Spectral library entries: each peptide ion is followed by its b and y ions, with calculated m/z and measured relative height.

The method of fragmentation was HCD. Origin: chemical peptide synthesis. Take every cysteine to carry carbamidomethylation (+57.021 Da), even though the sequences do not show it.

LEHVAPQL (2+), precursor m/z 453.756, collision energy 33
132.102;22 = y1
240.134;1 = b4++
243.134;9 = b2
260.160;3 = y2
275.653;4 = b5++
324.179;15 = b6++
332.692;9 = y6++
357.213;8 = y3
380.193;53 = b3
388.208;2 = b7++
428.250;1 = y4
479.261;40 = b4
550.298;100 = b5
647.351;10 = b6
664.378;7 = y6
775.410;8 = b7

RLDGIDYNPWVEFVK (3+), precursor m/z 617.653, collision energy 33
147.113;11 = y1
197.128;4 = y3++
246.181;5 = y2
270.192;4 = b2
278.166;1 = b5++
335.680;1 = b6++
385.219;19 = b3
393.250;8 = y3
404.224;1 = y6++
417.211;1 = b7++
442.241;14 = b4
452.750;43 = y7++
474.233;1 = b8++
509.771;1 = y8++
522.292;13 = y4
522.759;4 = b9++
555.325;19 = b5
615.799;1 = b10++
621.361;26 = y5
670.352;100 = b6
807.440;19 = y6
833.415;27 = b7
904.493;44 = y7
947.458;29 = b8
1018.536;2 = y8
1044.511;1 = b9

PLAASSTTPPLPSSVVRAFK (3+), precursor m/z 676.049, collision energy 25
147.113;25 = y1
211.144;54 = b2
261.163;17 = y4++
282.181;44 = b3
294.181;11 = y2
353.218;25 = b4
440.250;19 = b5
495.790;87 = y9++
649.385;100 = y12++
699.909;23 = y13++
729.378;28 = b8
750.433;22 = y14++
793.949;26 = y15++
837.465;70 = y16++
872.983;33 = y17++
908.502;76 = y18++
990.573;73 = y9

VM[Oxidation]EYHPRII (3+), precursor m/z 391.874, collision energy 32
132.102;3 = y1
245.186;1 = y2
247.111;4 = b2
249.674;4 = y4++
318.203;8 = y5++
376.154;7 = b3
399.735;4 = y6++
401.287;6 = y3
464.256;2 = y7++
498.340;100 = y4
537.774;6 = y8++
635.399;25 = y5
798.462;16 = y6
927.505;3 = y7